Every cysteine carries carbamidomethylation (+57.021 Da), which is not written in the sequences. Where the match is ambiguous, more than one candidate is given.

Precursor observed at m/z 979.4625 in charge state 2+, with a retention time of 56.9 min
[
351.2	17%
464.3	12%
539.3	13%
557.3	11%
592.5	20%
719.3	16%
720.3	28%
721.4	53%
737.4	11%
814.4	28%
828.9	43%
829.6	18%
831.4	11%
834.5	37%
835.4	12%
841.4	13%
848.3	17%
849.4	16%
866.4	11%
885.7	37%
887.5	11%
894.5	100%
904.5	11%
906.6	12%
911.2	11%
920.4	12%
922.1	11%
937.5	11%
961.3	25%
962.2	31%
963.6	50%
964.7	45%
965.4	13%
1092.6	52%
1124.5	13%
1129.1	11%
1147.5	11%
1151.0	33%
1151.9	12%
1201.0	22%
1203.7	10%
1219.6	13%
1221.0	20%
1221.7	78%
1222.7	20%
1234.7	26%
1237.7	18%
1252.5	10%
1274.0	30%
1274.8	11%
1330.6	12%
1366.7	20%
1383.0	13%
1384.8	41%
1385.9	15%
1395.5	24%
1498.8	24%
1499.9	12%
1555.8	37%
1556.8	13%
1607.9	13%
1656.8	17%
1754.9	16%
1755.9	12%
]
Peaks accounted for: -
Ranked matches: unknown
Measured neutral mass: 1956.910 Da

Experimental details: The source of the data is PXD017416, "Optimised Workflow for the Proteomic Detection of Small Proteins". The sample is from Bacillus subtilis subsp. subtilis str. 168. Sample conditions: strain: 168 trp+; material: cells (intracellular proteins); extract: Lys-C digest; method: LTQ Orbitrap Elite, CID. These are CID spectra. Expect fragment mass errors of up to 0.5 m/z.